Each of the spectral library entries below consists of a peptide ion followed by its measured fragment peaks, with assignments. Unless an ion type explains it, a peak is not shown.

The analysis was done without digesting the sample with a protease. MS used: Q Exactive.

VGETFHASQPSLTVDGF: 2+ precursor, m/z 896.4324
BEGIN PEAKS
157.098, 5 [b2]
166.087, 23 [y1]
173.129, 34 [SL-CO internal]
185.093, 9 [PS internal]
201.124, 30 [SL internal]
223.107, 5 [y2]
272.124, 6 [VDG internal]
316.151, 8 [TVD internal]
320.125, 9 [y3-H2O]
338.135, 10 [y3]
479.228, 7 [b9(2+)]
538.250, 7 [y5]
571.272, 6 [b11(2+)]
671.315, 24 [b6]
742.352, 32 [b7]
811.374, 10 [b8-H2O]
829.384, 10 [b8]
835.422, 11 [y8]
939.429, 44 [b9-H2O]
957.443, 100 [b9]
1123.518, 26 [b11-H2O]
1254.611, 20 [b12]
END PEAKS
Confidence in the match: 0.99

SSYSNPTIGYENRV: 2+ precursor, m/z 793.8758
BEGIN PEAKS
147.077, 12 [a2]
157.061, 4 [b2-H2O]
171.113, 3 [IG internal]
181.098, 2 [PT-H2O internal]
199.108, 2 [PT internal]
202.082, 3 [SN internal]
320.124, 16 [b3-H2O]
338.133, 3 [b3]
365.146, 3 [YSN internal]
388.230, 3 [y3]
407.157, 5 [b4-H2O]
517.273, 3 [y4]
524.777, 4 [y9(2+)]
680.337, 9 [y5]
737.358, 60 [y6]
850.442, 28 [y7]
951.485, 16 [y8]
1030.529, 9 [y9-H2O]
1048.544, 100 [y9]
1162.583, 14 [y10]
1249.613, 15 [y11]
END PEAKS
Confidence in the match: 0.99

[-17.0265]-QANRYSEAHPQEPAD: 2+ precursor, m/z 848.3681
BEGIN PEAKS
141.103, 2 [PA-CO internal]
169.097, 6 [PA internal]
198.125, 3 [PQ-CO internal]
205.082, 7 [y2]
226.118, 14 [PQ internal]
258.109, 2 [QE internal]
302.135, 21 [y3]
355.161, 40 [PQE internal]
413.168, 2 [y4-H2O]
431.178, 6 [y4]
452.214, 3 [PQEP internal]
520.732, 9 [b9(2+)]
523.253, 4 [PQEPA internal]
569.260, 2 [b10(2+)]
599.258, 2 [b5-NH3]
616.285, 2 [b5]
633.287, 19 [b11(2+)]
638.281, 2 [y6-H2O]
656.289, 30 [y6]
697.808, 34 [b12(2+)]
746.333, 5 [b13(2+)]
775.339, 2 [y7-H2O]
781.853, 4 [b14(2+)]
793.347, 3 [y7]
804.364, 4 [a7]
832.359, 18 [b7]
839.365, 2 [p-H2O(2+)]
839.862, 5 [p-NH3(2+)]
864.385, 2 [y8]
875.403, 4 [a8]
903.396, 19 [b8]
1012.460, 30 [a9]
1022.448, 2 [b9-H2O]
1040.455, 100 [b9]
1237.570, 2 [a11]
1265.567, 6 [b11]
1366.613, 5 [a12]
1377.585, 1 [b12-NH3]
1394.610, 12 [b12]
END PEAKS
Confidence in the match: 0.90